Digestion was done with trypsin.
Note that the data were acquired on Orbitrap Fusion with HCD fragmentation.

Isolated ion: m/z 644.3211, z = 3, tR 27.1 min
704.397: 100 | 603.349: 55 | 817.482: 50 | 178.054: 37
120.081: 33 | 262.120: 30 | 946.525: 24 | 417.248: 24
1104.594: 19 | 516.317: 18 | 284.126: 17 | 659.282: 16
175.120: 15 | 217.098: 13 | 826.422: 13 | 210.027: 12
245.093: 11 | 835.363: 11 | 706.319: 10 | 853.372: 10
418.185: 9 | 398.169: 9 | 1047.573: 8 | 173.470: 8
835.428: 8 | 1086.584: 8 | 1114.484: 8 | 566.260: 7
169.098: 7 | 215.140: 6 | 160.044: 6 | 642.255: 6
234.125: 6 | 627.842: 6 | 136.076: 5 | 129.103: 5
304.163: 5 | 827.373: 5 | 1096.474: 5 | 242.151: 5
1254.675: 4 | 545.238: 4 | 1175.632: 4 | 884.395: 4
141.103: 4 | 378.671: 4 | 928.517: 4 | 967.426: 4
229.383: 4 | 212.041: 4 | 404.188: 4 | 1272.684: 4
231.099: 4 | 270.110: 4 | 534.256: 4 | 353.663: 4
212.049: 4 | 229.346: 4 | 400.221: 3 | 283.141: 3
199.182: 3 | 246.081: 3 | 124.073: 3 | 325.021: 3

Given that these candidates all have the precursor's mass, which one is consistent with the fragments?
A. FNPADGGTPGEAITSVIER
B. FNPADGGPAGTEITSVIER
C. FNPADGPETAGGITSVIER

FNPADGGPAGTEITSVIER (B).

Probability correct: 0.99
Explained peaks: [(704.397, "y6"), (603.349, "y5"), (817.482, "y7"), (120.081, "immonium F"), (262.120, "b2"), (946.525, "y8"), (417.248, "y3"), (1104.594, "y10"), (516.317, "y4"), (284.126, "int. PAD"), (659.282, "b7"), (175.120, "y1"), (826.422, "y17-H2O++"), (245.093, "b2-NH3"), (398.169, "int. NPAD"), (1047.573, "y9"), (835.428, "y17++"), (1086.584, "y10-H2O"), (1114.484, "b12"), (169.098, "int. PA"), (215.140, "int. IT"), (642.255, "b7-NH3"), (234.125, "a2"), (627.842, "y12-H2O++"), (304.163, "y2"), (827.373, "b9"), (1096.474, "b12-H2O"), (1254.675, "y12-H2O"), (545.238, "b5"), (1175.632, "y11"), (884.395, "b10"), (141.103, "int. PA-CO"), (928.517, "y8-H2O"), (967.426, "b11-H2O"), (1272.684, "y12"), (231.099, "int. TE"), (400.221, "y3-NH3"), (283.141, "int. NPA")]